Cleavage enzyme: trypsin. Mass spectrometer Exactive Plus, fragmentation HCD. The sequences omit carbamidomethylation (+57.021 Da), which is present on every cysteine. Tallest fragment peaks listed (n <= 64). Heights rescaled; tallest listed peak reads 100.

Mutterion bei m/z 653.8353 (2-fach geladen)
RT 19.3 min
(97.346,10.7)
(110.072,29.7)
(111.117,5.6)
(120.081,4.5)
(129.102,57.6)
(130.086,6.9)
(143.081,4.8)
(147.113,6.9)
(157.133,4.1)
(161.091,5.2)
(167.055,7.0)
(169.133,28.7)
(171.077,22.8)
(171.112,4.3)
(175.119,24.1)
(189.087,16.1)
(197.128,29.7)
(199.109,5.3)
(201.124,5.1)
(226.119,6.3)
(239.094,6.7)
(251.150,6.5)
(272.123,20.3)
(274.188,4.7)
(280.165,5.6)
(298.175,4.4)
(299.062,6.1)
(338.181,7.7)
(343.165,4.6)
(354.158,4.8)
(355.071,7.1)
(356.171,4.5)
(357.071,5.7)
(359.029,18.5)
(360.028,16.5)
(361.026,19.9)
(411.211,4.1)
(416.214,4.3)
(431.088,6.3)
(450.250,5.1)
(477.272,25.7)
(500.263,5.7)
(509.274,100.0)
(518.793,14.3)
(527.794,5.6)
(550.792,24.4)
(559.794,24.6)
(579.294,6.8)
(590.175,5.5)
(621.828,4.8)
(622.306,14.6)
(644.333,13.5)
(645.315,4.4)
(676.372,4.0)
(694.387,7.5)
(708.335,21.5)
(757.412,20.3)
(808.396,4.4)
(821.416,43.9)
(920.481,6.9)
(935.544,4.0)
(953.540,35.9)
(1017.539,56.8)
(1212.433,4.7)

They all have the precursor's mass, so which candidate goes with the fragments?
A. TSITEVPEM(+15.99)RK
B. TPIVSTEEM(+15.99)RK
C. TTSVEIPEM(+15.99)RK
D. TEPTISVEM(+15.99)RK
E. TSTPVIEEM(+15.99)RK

(E)
The number of matched b and y ions is 5 for A, 5 for B, 5 for C, 3 for D and 11 for E.

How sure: 0.99
Peaks accounted for: y1 (147.113) | y3 (450.250) | y4 (579.294) | y5 (708.335) | y6 (821.416) | y6++ (411.211) | y7 (920.481) | y8 (1017.539) | y8++ (509.274) | y9++ (559.794) | b2 (189.087) | y1-H2O (129.102) | y1-NH3 (130.086) | y5-CH4SO (644.333) | y8-CH4SO (953.540) | y8-CH4SO++ (477.272) | y8-H2O++ (500.263) | y9-CH4SO++ (527.794) | y9-H2O++ (550.792) | b2-H2O (171.077) | b3-H2O (272.123) | a2 (161.091) | precursor-NH3++ (645.315) | PV-CO internal (169.133) | TP-CO internal (171.112) | PV internal (197.128) | TP internal (199.109) | TPV-H2O internal (280.165) | TPV internal (298.175)